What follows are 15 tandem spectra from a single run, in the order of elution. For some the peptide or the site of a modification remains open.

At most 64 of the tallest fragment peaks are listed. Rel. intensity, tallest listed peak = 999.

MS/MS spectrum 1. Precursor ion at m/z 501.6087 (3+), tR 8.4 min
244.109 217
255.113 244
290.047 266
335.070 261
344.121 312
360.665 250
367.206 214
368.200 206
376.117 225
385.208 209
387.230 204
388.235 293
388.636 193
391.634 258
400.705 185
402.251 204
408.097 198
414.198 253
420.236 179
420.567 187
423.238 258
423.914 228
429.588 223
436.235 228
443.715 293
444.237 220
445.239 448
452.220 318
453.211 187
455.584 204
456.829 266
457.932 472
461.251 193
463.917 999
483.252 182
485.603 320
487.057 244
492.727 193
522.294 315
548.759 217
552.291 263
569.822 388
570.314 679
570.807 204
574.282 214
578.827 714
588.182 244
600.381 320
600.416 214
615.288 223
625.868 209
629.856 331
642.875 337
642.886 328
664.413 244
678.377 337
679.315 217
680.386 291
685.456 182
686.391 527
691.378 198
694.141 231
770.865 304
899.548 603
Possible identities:
  MSKQEGNKVVNRL (confidence 99%)
Modifications: none
Bond coverage: 6 of 12
Residues whose order the peaks leave open: Q4-E5, G6-K8, N11-L13
Peak annotations: {"578.83": "y10++", "570.31": "y10-NH3++", "899.55": "y8+", "686.39": "y12++", "457.93": "y12+++", "569.82": "y10-H2O++", "642.88": "y11++", "600.38": "y5+", "452.22": "b8++", "443.72": "b8-NH3++", "402.25": "y3+"}

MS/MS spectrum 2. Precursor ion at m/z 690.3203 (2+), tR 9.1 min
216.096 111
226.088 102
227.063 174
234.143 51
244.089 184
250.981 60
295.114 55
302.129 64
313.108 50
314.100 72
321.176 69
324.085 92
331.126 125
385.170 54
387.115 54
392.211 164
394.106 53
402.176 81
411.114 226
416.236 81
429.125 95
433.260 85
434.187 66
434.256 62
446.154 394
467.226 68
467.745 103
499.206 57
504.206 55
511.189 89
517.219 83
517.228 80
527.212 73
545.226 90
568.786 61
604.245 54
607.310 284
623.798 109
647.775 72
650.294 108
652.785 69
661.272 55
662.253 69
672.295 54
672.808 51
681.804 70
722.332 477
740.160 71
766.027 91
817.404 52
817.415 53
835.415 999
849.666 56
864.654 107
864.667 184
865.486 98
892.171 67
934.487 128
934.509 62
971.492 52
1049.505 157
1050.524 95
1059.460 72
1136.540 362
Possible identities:
  DQSDVIDSQASSK (confidence 99%)
Modifications: none
Bond coverage: 9 of 12
Protein match: Osteopontin (Spp1, P10923)
Residues whose order the peaks leave open: D1-Q2, S8-Q9, S12-K13
Peak annotations: {"835.42": "y8+", "722.33": "y7+", "446.15": "b4+", "1136.54": "y11+", "607.31": "y6+", "244.09": "b2+", "227.06": "b2-NH3+", "392.21": "y4+", "1049.51": "y10+", "934.49": "y9+", "331.13": "b3+", "216.10": "a2+", "623.80": "y12-H2O++", "467.75": "y9++", "429.13": "b4-NH3+", "545.23": "b5+", "517.23": "a5+", "527.21": "b5-H2O+", "1059.46": "b10+", "314.10": "b3-NH3+", "681.80": "parent-NH3++", "321.18": "y3+", "568.79": "y11++", "817.40": "y8-H2O+", "234.14": "y2+", "313.11": "b3-H2O+"}

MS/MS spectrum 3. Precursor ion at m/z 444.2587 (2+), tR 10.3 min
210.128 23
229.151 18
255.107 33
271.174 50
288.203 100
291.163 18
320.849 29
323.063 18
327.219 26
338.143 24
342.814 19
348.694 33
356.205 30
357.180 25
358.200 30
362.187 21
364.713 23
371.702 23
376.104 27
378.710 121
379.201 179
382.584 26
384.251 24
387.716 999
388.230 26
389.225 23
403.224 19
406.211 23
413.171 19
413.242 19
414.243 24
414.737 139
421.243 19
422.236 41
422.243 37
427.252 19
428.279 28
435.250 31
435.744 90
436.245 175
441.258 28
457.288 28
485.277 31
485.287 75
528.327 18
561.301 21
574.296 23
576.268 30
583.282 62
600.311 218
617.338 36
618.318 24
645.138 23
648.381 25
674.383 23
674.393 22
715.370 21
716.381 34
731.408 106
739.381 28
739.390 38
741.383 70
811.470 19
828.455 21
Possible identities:
  RGLGTDRL (confidence 60%)
  RLGASDRI (confidence 35%)
Peak annotations for the leading candidate: {"600.31": "b6+", "378.71": "b7++", "731.41": "y7+", "288.20": "y2+", "435.74": "parent-NH3++", "485.29": "b5+", "583.28": "b6-NH3+", "271.17": "y2-NH3+", "435.25": "parent-H2O++", "457.29": "a5+", "739.38": "b7-NH3+", "327.22": "b3+", "674.38": "y6+", "561.30": "y5+", "403.22": "y3+"}

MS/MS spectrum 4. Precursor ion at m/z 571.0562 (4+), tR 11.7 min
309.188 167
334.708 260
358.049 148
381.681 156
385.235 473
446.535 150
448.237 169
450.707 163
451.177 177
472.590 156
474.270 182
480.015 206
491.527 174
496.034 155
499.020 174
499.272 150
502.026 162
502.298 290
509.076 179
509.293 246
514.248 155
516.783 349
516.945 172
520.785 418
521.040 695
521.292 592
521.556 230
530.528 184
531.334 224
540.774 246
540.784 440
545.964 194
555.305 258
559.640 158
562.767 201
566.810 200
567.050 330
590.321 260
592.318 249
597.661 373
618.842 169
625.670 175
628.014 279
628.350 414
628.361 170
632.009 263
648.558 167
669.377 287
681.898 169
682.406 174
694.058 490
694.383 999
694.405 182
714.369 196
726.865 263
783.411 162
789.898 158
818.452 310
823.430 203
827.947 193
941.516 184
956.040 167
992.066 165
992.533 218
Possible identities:
  SNPTLNEYHTRAKTHLKTLG (confidence 90%)
Modifications: none
Bond coverage: 8 of 19
Protein match: Apolipoprotein A-I (Apoa1, Q00623)
Residues whose order the peaks leave open: S1-N2, P3-T4, H9-K13, H15-G20
Peak annotations: {"521.04": "y18++++ M+1", "521.29": "y18++++ M+2", "694.06": "y18+++", "385.24": "y7++", "520.79": "y18++++", "628.35": "y16+++ M+1", "628.01": "y16+++", "334.71": "y6++", "590.32": "y15+++", "509.29": "y13+++", "566.81": "parent-NH3++++", "827.95": "y14++", "941.52": "y16++", "681.90": "y12++"}

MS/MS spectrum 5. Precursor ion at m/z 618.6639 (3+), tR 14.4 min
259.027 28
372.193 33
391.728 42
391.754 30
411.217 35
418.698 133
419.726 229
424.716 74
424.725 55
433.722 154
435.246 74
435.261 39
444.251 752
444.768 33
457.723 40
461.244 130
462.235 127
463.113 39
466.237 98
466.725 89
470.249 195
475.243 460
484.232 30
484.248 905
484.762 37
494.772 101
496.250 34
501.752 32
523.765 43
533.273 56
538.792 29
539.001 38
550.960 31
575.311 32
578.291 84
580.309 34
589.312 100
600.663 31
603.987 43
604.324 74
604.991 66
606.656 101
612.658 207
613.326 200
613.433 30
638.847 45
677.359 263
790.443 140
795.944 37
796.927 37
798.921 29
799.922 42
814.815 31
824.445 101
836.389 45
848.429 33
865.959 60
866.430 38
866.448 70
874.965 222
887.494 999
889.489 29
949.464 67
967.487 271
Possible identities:
  EKTHEQLTPLVRSAGTS (confidence 99%)
Modifications: none
Bond coverage: 10 of 16
Protein match: Apolipoprotein A-II (Apoa2, P09813)
Residues whose order the peaks leave open: E1-K2, T3-H4, E5-L7, R12-A14
Peak annotations: {"887.49": "y9+", "484.25": "b8++", "444.25": "y9++", "475.24": "b8-H2O++", "967.49": "b8+", "677.36": "y7+", "874.97": "b16++", "612.66": "parent-H2O+++", "433.72": "b7++", "790.44": "y8+", "494.77": "y10++", "824.45": "b15++", "589.31": "b10++", "578.29": "y6+", "435.25": "y9-H2O++", "424.72": "b7-H2O++", "866.45": "b16-NH3++", "949.46": "b8-H2O+", "865.96": "b16-H2O++", "638.85": "b11++", "523.77": "b9-H2O++", "866.43": "b7+", "795.94": "b14++", "580.31": "b10-H2O++", "496.25": "b4+", "848.43": "b7-H2O+", "798.92": "y15++"}

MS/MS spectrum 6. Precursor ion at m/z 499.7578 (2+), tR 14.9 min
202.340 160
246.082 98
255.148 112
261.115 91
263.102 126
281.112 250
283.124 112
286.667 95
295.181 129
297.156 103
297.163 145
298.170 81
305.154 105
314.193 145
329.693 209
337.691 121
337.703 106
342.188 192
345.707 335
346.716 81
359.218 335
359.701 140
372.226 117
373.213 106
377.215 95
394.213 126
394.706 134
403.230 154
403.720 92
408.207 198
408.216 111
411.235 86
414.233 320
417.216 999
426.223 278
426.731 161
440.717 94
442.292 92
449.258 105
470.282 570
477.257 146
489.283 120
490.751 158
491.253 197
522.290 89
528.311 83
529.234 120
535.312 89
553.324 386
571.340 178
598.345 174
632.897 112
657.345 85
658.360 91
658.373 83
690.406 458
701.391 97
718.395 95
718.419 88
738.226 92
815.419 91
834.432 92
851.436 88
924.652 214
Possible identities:
  RGQKTFDF (confidence 98%)
Modifications: none
Bond coverage: 5 of 7
Protein match: 5'-nucleotidase domain-containing protein 1 (Nt5dc1, Q8C5P5)
Residues whose order the peaks leave open: R1-Q3
Peak annotations: {"417.22": "b7++", "470.28": "b4+", "690.41": "a6+", "553.32": "b5-H2O+", "281.11": "y2+", "342.19": "b3+", "571.34": "b5+", "490.75": "parent-H2O++", "314.19": "a3+", "359.70": "b6++", "263.10": "y2-H2O+", "529.23": "y4+", "408.22": "b7-H2O++", "377.22": "internal KTF", "718.40": "b6+", "815.42": "b7-H2O+"}

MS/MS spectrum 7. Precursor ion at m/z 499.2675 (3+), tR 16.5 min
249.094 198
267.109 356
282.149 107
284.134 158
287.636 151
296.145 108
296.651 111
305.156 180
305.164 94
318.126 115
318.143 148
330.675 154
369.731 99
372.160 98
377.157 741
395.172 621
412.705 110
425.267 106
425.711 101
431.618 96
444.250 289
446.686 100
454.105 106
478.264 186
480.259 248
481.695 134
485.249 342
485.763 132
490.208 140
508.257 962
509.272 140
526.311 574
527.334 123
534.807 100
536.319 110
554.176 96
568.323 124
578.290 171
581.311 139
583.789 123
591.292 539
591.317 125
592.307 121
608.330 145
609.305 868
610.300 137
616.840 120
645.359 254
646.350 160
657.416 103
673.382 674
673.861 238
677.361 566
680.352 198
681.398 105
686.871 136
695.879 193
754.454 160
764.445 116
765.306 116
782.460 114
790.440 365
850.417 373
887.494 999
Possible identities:
  HEQLTPLVRSAGTS (confidence 99%)
Modifications: none
Bond coverage: 11 of 13
Protein match: Apolipoprotein A-II (Apoa2, P09813)
Residues whose order the peaks leave open: H1-E2, R9-S10
Peak annotations: {"887.49": "y9+", "508.26": "b4+", "609.31": "b5+", "377.16": "b3-H2O+", "395.17": "b3+", "677.36": "y7+", "591.29": "b5-H2O+", "790.44": "y8+", "267.11": "b2+", "444.25": "y9++", "645.36": "b12++", "480.26": "a4+", "249.09": "b2-H2O+", "695.88": "b13++", "305.16": "b5++", "578.29": "y6+", "330.68": "y7-NH3++", "608.33": "b11-NH3++", "581.31": "b10++", "686.87": "b13-H2O++", "485.76": "y10-H2O++", "616.84": "b11++", "296.15": "b5-H2O++"}

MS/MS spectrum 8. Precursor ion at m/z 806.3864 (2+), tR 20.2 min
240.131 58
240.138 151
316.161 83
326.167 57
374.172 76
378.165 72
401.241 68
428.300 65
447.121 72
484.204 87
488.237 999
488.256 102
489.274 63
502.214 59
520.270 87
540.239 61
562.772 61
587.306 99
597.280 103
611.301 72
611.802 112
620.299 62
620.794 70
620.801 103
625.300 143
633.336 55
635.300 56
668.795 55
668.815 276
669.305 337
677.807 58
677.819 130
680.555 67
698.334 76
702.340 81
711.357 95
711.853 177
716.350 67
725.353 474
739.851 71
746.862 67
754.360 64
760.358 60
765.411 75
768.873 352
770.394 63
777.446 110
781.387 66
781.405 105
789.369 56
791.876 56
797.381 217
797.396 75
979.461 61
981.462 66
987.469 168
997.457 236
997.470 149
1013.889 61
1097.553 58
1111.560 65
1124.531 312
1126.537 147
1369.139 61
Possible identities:
  GSLDELSERHPDLSG (confidence 99%)
Modifications: none
Bond coverage: 12 of 14
Residues whose order the peaks leave open: G1-L3
Peak annotations: {"488.24": "y5+", "725.35": "b13++", "768.87": "b14++", "669.31": "y12-NH3++", "1124.53": "b10+", "668.82": "b12++", "797.38": "parent-H2O++", "987.47": "b9+", "997.47": "y9+", "625.30": "y6+", "677.82": "y12++", "597.28": "b6-H2O+", "484.20": "b5-H2O+", "702.34": "b7+", "611.30": "b11++", "716.35": "b13-H2O++", "781.39": "y7+", "620.30": "y11++", "562.77": "b10++", "979.46": "y9-H2O+", "760.36": "b14-NH3++", "502.21": "b5+", "240.13": "b3-H2O+"}

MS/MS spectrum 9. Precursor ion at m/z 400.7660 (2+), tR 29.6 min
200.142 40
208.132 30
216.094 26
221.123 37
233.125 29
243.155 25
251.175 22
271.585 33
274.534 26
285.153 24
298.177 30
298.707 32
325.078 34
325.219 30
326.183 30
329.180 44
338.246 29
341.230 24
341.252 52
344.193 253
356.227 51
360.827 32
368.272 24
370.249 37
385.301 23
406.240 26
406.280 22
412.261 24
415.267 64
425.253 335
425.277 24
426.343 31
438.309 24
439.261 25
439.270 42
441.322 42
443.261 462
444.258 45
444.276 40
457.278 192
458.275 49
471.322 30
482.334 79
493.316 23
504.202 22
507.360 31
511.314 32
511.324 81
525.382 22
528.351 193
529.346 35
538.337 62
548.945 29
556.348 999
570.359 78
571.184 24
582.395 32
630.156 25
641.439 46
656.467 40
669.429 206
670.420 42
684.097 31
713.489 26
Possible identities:
  SGAKVLLL (confidence 95%)
Modifications: none
Bond coverage: 7 of 7
Protein match: Palmitoleoyl-protein carboxylesterase NOTUM (Notum, Q8R116)
Residues whose order the peaks leave open: none
Peak annotations: {"556.35": "b6+", "443.26": "b5+", "425.25": "b5-H2O+", "344.19": "b4+", "669.43": "b7+", "528.35": "a6+", "415.27": "a5+", "538.34": "b6-H2O+", "341.25": "internal KVL", "356.23": "internal GAKV", "641.44": "a7+", "656.47": "y6+", "326.18": "b4-H2O+", "216.09": "b3+", "713.49": "y7+"}

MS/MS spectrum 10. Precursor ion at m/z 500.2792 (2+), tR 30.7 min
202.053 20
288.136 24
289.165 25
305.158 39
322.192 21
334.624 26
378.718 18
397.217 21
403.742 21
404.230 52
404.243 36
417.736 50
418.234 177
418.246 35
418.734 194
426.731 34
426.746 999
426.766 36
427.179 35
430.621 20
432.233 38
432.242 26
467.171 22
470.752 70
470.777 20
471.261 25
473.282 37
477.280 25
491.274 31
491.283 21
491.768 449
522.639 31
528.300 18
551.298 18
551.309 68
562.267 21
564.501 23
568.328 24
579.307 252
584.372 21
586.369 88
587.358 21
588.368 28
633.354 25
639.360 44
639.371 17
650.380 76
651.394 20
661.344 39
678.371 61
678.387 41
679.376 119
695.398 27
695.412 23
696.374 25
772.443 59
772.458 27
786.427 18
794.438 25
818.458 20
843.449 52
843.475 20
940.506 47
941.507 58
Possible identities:
  RGFAFVRF (confidence 99%)
Modifications: none
Bond coverage: 7 of 7
Protein match: Serine/arginine-rich splicing factor 2 (Srsf2, Q62093)
Residues whose order the peaks leave open: none
Peak annotations: {"491.77": "parent-NH3++", "579.31": "b5+", "650.38": "a6+", "551.31": "a5+", "678.37": "b6+", "843.45": "y7+", "404.23": "y3-NH3+", "417.74": "b7++", "639.36": "y5+", "305.16": "y2-NH3+", "661.34": "b6-NH3+", "432.23": "b4+", "404.24": "a4+", "491.27": "parent-H2O++", "568.33": "y4+", "322.19": "y2+", "562.27": "b5-NH3+", "786.43": "y6+", "551.30": "y4-NH3+"}

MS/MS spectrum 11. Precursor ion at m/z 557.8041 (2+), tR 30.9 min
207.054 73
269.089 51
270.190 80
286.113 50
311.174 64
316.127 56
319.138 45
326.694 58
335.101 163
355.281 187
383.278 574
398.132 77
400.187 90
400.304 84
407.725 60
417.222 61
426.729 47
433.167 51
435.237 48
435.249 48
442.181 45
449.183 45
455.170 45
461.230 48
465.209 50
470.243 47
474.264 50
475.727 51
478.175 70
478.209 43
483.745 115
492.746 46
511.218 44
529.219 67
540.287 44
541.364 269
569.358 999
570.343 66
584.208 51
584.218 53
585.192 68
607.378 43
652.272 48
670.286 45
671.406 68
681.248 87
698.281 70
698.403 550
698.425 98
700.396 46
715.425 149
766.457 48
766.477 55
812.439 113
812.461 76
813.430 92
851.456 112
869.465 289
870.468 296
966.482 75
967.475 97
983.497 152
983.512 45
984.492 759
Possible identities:
  RLLWENGNL (confidence 99%)
Modifications: none
Bond coverage: 7 of 8
Protein match: Complement C3 (C3, P01027)
Residues whose order the peaks leave open: R1-L2
Peak annotations: {"569.36": "b4+", "383.28": "b3+", "698.40": "b5+", "870.47": "b7+ M+1", "869.47": "b7+", "541.36": "a4+", "355.28": "a3+", "483.75": "b8-NH3++", "812.44": "b6+", "851.46": "b7-H2O+", "400.19": "y4-NH3+", "270.19": "b2+", "966.48": "b8-NH3+", "529.22": "y5-NH3+", "316.13": "internal WE", "286.11": "internal NGN", "435.24": "b7++", "426.73": "b7-NH3++", "983.51": "b8+"}

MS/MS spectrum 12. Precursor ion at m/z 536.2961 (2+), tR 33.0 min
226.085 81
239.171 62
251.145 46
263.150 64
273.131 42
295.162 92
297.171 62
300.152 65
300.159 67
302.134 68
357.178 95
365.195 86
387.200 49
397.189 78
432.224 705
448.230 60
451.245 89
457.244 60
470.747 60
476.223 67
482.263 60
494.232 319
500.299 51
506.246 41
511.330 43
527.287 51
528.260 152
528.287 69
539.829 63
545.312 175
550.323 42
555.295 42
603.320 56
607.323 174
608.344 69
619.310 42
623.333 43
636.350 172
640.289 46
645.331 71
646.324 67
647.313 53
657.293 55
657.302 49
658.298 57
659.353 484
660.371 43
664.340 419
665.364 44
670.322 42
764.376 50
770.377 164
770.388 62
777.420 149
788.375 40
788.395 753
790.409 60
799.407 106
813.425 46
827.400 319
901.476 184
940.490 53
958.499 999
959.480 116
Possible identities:
  IGIENIHYL (confidence 99%)
Modifications: none
Bond coverage: 8 of 8
Residues whose order the peaks leave open: none
Peak annotations: {"958.50": "y8+", "788.40": "y6+", "432.22": "y3+", "659.35": "y5+", "901.48": "y7+", "545.31": "y4+", "528.26": "internal NIHY", "777.42": "b7+", "357.18": "internal IEN", "295.16": "y2+", "451.25": "y7++", "365.20": "internal NIH", "770.39": "y6-H2O+", "470.75": "b8++", "940.49": "b8+", "527.29": "b5+", "623.33": "b6-NH3+"}

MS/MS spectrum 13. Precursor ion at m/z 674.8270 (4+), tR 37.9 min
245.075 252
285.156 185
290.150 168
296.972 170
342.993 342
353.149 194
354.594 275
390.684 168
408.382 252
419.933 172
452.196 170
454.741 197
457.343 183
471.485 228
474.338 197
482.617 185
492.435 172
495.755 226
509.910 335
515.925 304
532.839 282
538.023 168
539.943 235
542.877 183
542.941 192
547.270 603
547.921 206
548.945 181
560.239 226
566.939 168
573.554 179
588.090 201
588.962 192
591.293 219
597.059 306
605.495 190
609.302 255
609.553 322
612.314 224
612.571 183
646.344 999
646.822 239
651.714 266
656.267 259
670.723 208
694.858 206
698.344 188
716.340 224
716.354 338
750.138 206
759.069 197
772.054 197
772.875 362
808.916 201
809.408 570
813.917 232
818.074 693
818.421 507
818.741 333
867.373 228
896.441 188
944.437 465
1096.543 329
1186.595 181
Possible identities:
  DEPQSQWDKVKDFANVYVDAVKD (confidence 60%)
  something unlisted (confidence 40%)
Peak annotations: {"646.34": "y6+", "818.07": "y21+++", "547.27": "y5+", "809.41": "y7+", "944.44": "b16++", "245.08": "b2+", "454.74": "y8++", "285.16": "internal ANV"}

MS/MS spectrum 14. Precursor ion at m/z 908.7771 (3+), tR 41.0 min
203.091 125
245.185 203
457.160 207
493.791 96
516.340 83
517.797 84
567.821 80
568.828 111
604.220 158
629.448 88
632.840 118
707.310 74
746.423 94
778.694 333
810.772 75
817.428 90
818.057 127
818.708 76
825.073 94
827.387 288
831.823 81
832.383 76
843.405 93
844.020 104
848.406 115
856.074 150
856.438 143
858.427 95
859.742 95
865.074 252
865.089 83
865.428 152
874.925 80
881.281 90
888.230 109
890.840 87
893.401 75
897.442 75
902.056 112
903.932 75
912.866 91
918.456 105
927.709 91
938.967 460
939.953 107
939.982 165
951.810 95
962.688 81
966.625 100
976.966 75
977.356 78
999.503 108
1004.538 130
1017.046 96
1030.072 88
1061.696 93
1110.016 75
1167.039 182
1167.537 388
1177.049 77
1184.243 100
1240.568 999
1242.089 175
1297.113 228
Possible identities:
  YKPFDRILTEQNQDQPEDDFII (confidence 90%)
Modifications: none
Bond coverage: 7 of 21
Protein match: Serglycin (Srgn, P13609)
Residues whose order the peaks leave open: Y1-T9, E10-Q13, P16-D19
Peak annotations: {"1240.57": "b20++", "938.97": "b15++", "1167.54": "b19++ M+1", "1297.11": "b21++", "457.16": "internal PEDD", "245.19": "y2+", "1167.04": "b19++", "848.41": "y7+", "817.43": "b13++", "874.93": "b14++", "567.82": "b9++"}

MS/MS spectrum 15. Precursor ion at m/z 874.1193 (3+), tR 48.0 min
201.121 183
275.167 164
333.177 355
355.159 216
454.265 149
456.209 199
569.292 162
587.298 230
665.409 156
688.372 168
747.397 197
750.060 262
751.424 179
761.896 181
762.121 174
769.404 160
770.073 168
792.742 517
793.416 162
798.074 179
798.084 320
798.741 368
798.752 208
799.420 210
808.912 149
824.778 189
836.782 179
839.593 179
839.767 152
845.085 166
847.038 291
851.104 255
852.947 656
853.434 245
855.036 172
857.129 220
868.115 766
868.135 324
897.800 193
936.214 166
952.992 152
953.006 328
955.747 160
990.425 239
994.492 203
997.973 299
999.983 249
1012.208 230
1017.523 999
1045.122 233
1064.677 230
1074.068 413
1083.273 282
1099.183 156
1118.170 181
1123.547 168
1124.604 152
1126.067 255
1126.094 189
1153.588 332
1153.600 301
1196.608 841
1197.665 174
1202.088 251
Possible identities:
  DLSGTLESIPDKLKEFGNTLEDKA (confidence 90%)
Modifications: none
Bond coverage: 10 of 23
Protein match: Apolipoprotein C-I (Apoc1, P34928)
Residues whose order the peaks leave open: D1-L2, S3-G4, S8-I9, P10-K14, F16-E21, K23-A24
Peak annotations: {"1017.52": "y18++", "1196.61": "y22++", "868.12": "parent-H2O+++", "852.95": "y15++", "1074.07": "y19++", "333.18": "y3+", "953.01": "y17++", "798.08": "y22+++", "1202.09": "b22++", "587.30": "b6+", "355.16": "b4-H2O+", "994.49": "y9+", "456.21": "b5-H2O+", "201.12": "a2+", "1123.55": "y10+", "569.29": "b6-H2O+", "1124.60": "y20++", "454.27": "internal IPDK"}

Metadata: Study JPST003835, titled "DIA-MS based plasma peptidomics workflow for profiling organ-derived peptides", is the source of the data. The analysed material came from Mus musculus. Enzyme field: none; sample not digested. The mass spectrometer was timsTOF HT.